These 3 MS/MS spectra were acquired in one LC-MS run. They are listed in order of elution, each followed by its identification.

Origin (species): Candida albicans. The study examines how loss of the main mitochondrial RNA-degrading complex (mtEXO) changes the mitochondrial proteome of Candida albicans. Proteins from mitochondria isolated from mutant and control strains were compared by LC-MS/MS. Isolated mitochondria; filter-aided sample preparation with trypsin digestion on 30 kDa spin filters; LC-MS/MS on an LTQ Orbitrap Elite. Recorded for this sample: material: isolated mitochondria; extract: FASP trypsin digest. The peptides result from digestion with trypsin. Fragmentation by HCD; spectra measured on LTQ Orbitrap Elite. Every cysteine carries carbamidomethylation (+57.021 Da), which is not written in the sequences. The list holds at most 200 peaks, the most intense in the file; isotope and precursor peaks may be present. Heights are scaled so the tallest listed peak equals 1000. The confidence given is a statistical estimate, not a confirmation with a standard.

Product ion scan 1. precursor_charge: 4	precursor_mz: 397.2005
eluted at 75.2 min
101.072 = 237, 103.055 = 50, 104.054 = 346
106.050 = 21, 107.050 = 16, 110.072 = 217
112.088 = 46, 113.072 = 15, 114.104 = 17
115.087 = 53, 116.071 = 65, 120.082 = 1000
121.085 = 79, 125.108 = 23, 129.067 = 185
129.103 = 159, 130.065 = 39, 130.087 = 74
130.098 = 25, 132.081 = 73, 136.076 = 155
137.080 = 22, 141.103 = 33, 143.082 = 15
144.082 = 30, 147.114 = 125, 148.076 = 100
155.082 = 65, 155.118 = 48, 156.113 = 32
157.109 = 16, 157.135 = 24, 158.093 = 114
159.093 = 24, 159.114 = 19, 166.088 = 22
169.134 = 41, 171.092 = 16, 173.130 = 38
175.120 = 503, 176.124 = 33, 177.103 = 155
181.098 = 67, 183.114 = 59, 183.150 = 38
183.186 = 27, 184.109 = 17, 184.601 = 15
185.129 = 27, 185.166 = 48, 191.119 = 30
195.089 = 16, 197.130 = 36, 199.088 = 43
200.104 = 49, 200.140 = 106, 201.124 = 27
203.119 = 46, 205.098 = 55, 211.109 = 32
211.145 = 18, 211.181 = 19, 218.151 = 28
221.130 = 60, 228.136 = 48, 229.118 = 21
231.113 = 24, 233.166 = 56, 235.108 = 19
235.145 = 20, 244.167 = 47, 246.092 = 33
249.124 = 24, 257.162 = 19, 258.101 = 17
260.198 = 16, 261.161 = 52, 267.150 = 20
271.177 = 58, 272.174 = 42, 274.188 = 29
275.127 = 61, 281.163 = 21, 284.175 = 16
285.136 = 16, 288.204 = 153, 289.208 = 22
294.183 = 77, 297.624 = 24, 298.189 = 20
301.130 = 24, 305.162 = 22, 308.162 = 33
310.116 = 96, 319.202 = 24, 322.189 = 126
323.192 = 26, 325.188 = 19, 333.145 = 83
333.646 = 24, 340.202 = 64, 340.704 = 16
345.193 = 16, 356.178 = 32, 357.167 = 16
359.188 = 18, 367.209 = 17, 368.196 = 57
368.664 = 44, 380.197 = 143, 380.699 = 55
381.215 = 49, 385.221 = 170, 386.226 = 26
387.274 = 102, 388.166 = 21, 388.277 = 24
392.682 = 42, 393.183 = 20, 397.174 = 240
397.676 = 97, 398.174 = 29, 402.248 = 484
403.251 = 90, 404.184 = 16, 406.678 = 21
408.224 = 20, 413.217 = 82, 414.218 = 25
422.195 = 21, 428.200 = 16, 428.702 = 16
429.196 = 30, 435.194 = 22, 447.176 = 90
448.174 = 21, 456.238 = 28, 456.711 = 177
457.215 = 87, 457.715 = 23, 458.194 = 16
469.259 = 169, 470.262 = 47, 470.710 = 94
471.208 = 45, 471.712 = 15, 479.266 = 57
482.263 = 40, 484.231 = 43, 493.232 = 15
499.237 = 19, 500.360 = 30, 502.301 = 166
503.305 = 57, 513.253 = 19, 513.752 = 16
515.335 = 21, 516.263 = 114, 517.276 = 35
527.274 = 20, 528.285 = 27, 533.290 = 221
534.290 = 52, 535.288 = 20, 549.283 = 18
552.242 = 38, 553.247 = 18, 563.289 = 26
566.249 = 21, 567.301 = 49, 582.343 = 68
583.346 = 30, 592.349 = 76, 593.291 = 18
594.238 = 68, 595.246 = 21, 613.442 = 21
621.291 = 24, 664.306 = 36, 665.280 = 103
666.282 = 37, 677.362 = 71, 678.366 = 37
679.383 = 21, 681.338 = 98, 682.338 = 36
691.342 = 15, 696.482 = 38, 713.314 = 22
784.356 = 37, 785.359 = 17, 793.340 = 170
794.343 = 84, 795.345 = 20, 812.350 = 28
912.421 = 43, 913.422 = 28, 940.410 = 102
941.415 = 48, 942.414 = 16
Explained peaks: a2 at 101.072 | Imm-M at 104.054 | Imm-H at 110.072 | Imm-R-NH3 at 112.088 | AA-CO internal at 115.087 | Imm-F at 120.082 | Imm-F isotope at 121.085 | b2 at 129.067 | AA internal at 143.082 | y1-H2O at 157.109 | y1-NH3 at 158.093 | y1 at 175.120 | y1 isotope at 176.124 | HG internal at 195.089 | b3 at 200.104 | NL-CO internal at 200.140 | NL internal at 228.136 | FL-CO internal at 233.166 | MN internal at 246.092 | FL internal at 261.161 | y4^2+ at 267.150 | y2-NH3 at 271.177 | HH internal at 275.127 | FH internal at 285.136 | y2 at 288.204 | y2 isotope at 289.208 | HGD internal at 310.116 | y3-NH3 at 385.221 | y3-NH3 isotope at 386.226 | b8-H2O^2+ at 388.166 | y3 at 402.248 | y3 isotope at 403.251 | FHH internal at 422.195 | HHGD internal at 447.176 | a5 at 456.238 | b9^2+ at 470.710 | b9^2+ isotope at 471.208 | b9^2+ 2nd isotope at 471.712 | b5 at 484.231 | AFHH internal at 493.232 | y4-NH3 at 516.263 | y4 at 533.290 | y4 isotope at 534.290 | y4 2nd isotope at 535.288 | b6 at 621.291 | b8 at 793.340 | b8 isotope at 794.343 | b8 2nd isotope at 795.345 | a9 at 912.421 | a9 isotope at 913.422 | b9 at 940.410 | b9 isotope at 941.415 | b9 2nd isotope at 942.414
Proposed sequence: GAAFHHGDFLMNLR (99%)

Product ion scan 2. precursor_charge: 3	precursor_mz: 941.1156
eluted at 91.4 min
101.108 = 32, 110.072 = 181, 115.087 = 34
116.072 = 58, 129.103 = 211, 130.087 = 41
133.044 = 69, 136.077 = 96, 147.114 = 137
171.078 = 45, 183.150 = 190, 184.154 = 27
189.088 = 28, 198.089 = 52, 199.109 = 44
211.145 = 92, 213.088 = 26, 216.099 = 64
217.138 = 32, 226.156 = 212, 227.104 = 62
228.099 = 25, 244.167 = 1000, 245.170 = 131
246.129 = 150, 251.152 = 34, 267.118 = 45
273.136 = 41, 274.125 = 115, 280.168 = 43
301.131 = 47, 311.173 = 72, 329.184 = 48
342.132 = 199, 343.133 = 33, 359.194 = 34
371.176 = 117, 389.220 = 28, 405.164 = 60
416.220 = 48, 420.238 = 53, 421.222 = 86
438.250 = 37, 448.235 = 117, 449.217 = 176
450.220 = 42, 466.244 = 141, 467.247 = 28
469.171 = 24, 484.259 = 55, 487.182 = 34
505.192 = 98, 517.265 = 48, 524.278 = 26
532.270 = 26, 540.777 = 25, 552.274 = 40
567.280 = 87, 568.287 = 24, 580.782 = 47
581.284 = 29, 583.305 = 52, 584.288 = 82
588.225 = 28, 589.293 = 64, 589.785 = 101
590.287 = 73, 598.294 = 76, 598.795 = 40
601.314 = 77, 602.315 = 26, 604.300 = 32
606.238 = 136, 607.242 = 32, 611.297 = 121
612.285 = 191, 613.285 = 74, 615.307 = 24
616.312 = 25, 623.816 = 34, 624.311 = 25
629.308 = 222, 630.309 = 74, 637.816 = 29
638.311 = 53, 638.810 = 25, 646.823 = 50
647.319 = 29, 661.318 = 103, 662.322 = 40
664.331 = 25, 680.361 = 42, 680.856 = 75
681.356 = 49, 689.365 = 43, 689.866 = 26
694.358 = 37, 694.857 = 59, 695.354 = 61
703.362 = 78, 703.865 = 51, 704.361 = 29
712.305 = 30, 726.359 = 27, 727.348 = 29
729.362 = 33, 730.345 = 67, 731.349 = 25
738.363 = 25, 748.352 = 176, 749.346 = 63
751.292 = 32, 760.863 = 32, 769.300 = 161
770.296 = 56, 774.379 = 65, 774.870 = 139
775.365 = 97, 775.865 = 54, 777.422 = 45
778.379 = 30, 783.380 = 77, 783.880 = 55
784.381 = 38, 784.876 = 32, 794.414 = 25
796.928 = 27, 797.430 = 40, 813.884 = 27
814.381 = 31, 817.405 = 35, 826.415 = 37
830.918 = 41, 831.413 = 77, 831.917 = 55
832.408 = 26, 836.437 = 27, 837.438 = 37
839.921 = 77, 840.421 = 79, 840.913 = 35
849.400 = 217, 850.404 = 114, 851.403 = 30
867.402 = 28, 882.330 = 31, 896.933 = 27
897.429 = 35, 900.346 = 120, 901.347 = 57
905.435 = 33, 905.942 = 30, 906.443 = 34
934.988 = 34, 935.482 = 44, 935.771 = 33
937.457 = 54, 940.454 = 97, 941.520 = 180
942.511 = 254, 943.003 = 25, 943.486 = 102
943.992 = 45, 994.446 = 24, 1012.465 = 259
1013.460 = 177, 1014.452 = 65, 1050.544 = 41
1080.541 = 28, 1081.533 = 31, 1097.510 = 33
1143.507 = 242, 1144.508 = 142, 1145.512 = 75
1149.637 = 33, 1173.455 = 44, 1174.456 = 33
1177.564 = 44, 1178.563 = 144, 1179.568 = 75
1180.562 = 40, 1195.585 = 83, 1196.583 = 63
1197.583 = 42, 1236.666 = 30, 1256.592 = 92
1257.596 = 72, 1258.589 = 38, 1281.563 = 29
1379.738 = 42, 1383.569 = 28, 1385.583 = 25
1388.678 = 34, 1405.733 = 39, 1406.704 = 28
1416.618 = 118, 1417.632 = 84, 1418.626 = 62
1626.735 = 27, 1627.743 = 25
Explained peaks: Imm-K at 101.108 | Imm-H at 110.072 | y1-H2O at 129.103 | y1-NH3 at 130.087 | Imm-C(cam) at 133.044 | Imm-Y at 136.077 | y1 at 147.114 | TS-H2O internal at 171.078 | PI-CO internal at 183.150 | PI-CO internal isotope at 184.154 | TS internal at 189.088 | b2-H2O at 198.089 | PE-CO internal at 199.109 | PI internal at 211.145 | DP internal at 213.088 | b2 at 216.099 | y2-H2O at 226.156 | PE internal at 227.104 | y2 at 244.167 | y2 isotope at 245.170 | IC-CO internal at 246.129 | LH internal at 251.152 | HY-CO internal at 273.136 | IC internal at 274.125 | HY internal at 301.131 | b3-H2O at 311.173 | b3 at 329.184 | PED internal at 342.132 | PED internal isotope at 343.133 | y3 at 359.194 | PIC internal at 371.176 | YPK internal at 389.220 | CIM internal at 405.164 | y4 at 416.220 | a4 at 438.250 | b4-H2O at 448.235 | b4-NH3 at 449.217 | b4-NH3 isotope at 450.220 | b4 at 466.244 | b4 isotope at 467.247 | PICI internal at 484.259 | y5 at 517.265 | b9-NH3^2+ at 532.270 | b9^2+ at 540.777 | PEDPI internal at 552.274 | PKPED internal at 567.280 | PKPED internal isotope at 568.287 | b10-H2O^2+ at 589.293 | b10-NH3^2+ at 589.785 | b10-NH3^2+ isotope at 590.287 | b10^2+ at 598.294 | b10^2+ isotope at 598.795 | a5 at 601.314 | a5 isotope at 602.315 | y6 at 604.300 | b5-H2O at 611.297 | b5-NH3 at 612.285 | b5-NH3 isotope at 613.285 | PICIM internal at 615.307 | b5 at 629.308 | b5 isotope at 630.309 | b11-H2O^2+ at 637.816 | b11-NH3^2+ at 638.311 | b11-NH3^2+ isotope at 638.810 | b11^2+ at 646.823 | b11^2+ isotope at 647.319 | y7 at 661.318 | y7 isotope at 662.322 | PKPEDP internal at 664.331 | b12-H2O^2+ at 694.358 | b12-NH3^2+ at 694.857 | b12-NH3^2+ isotope at 695.354 | b12^2+ at 703.362 | b12^2+ isotope at 703.865 | b12^2+ 2nd isotope at 704.361 | PEDPIC internal at 712.305 | b6 at 726.359 | y8-H2O at 730.345 | y8-H2O isotope at 731.349 | y8 at 748.352 | b13-H2O^2+ at 774.379 | b13-NH3^2+ at 774.870 | b13-NH3^2+ isotope at 775.365 | b13-NH3^2+ 2nd isotope at 775.865 | b13^2+ at 783.380 | b13^2+ isotope at 783.880 | b13^2+ 2nd isotope at 784.381 | b13^2+ 3rd isotope at 784.876 | y15^2+ at 813.884 | y15^2+ isotope at 814.381 | b14-H2O^2+ at 830.918 | b14-NH3^2+ at 831.413 | b14-NH3^2+ isotope at 831.917 | b7-NH3 at 837.438 | b14^2+ at 839.921 | b14^2+ isotope at 840.421 | y9 at 849.400 | y9 isotope at 850.404 | y9 2nd isotope at 851.403 | b15-NH3^2+ at 896.933 | b15-NH3^2+ isotope at 897.429 | b15^2+ at 905.435 | b15^2+ isotope at 905.942 | b15^2+ 2nd isotope at 906.443 | y10-H2O at 994.446 | y10 at 1012.465 | y10 isotope at 1013.460 | y11 at 1143.507 | y11 isotope at 1144.508 | y11 2nd isotope at 1145.512 | b10-H2O at 1177.564 | y21^2+ at 1178.563 | b10 at 1195.585 | b10 isotope at 1196.583 | b10 2nd isotope at 1197.583 | y12 at 1256.592 | y12 isotope at 1257.596 | y12 2nd isotope at 1258.589 | y13 at 1416.618 | y13 isotope at 1417.632 | y13 2nd isotope at 1418.626
Proposed sequence: QSLHYPKPEDPICIMYTSGSTGDPK (99%)

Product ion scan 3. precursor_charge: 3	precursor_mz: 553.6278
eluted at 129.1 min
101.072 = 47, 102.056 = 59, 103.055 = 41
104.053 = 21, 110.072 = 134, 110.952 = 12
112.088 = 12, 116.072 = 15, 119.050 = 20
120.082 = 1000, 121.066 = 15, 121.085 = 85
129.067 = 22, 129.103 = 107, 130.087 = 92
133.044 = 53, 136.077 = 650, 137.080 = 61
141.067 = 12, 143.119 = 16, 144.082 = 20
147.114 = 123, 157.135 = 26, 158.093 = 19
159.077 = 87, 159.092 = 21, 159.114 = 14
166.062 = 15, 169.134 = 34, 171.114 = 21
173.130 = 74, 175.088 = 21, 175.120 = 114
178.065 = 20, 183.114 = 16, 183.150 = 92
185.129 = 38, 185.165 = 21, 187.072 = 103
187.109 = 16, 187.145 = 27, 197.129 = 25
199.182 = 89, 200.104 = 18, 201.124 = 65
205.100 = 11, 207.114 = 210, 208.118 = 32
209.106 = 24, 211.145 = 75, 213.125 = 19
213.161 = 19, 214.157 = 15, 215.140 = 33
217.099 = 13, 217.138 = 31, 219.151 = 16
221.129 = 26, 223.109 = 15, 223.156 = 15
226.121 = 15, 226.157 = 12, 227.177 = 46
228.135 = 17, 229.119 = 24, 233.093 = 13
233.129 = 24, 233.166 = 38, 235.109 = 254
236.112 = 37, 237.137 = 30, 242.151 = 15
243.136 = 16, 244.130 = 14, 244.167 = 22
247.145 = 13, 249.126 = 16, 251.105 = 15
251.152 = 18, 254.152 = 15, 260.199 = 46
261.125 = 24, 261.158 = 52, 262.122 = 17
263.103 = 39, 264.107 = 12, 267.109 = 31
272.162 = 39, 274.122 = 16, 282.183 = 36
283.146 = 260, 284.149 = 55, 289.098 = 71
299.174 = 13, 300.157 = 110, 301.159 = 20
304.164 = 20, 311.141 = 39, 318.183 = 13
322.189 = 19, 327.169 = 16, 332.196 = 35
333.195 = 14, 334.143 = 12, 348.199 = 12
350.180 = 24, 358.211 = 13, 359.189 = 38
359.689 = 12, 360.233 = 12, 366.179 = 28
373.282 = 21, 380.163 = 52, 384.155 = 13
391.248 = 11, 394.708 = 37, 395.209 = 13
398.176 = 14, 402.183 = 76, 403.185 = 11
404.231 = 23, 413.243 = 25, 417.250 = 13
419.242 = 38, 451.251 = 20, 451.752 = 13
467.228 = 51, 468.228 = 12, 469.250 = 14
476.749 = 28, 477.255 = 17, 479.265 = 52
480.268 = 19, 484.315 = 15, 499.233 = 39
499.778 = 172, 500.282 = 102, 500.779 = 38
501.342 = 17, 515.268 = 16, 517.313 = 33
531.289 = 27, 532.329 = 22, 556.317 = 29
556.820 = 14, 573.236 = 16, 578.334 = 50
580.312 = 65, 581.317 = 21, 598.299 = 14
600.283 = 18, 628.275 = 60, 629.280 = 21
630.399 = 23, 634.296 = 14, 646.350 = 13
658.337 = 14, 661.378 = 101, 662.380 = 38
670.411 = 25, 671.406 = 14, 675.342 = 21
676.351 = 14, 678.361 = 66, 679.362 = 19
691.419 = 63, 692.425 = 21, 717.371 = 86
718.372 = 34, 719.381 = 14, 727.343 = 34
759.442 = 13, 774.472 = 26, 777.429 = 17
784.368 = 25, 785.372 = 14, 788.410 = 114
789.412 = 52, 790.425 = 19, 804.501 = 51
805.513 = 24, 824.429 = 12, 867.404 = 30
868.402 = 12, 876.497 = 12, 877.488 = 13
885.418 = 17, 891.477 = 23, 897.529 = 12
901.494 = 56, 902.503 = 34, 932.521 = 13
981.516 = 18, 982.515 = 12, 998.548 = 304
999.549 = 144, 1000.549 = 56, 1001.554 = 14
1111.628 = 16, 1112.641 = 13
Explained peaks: Imm-Q at 101.072 | Imm-E at 102.056 | Imm-H at 110.072 | Imm-F at 120.082 | Imm-F isotope at 121.085 | y1-H2O at 129.103 | y1-NH3 at 130.087 | Imm-C(cam) at 133.044 | y1 at 147.114 | y3^2+ at 187.145 | a2 at 235.109 | a2 isotope at 236.112 | GTL-H2O internal at 254.152 | y2 at 260.199 | b2 at 263.103 | b2 isotope at 264.107 | GTL internal at 272.162 | VHE internal at 366.179 | y3 at 373.282 | LCQ internal at 402.183 | LCQ internal isotope at 403.185 | y4-NH3 at 484.315 | b4 at 499.233 | y4 at 501.342 | LCQI internal at 515.268 | a5 at 600.283 | b5 at 628.275 | b5 isotope at 629.280 | y5 at 661.378 | y5 isotope at 662.380 | b6 at 727.343 | b7 at 784.368 | b7 isotope at 785.372 | b8-H2O at 867.404 | b8-H2O isotope at 868.402 | b8 at 885.418 | y8 at 932.521
Proposed sequence: DFVHEVGTLCQIIK (99%)
Likely co-fragmented peptide: FYSFLPLAHIYER, 3+, precursor 552.63. Ions: y1 at 175.120 | y2 at 304.164 | b2 at 311.141 | b3 at 398.176 | y3 at 467.228 | y4 at 580.312 | y5 at 717.371 | y6 at 788.410 | y7 at 901.494 | y8 at 998.548 | y9 at 1111.628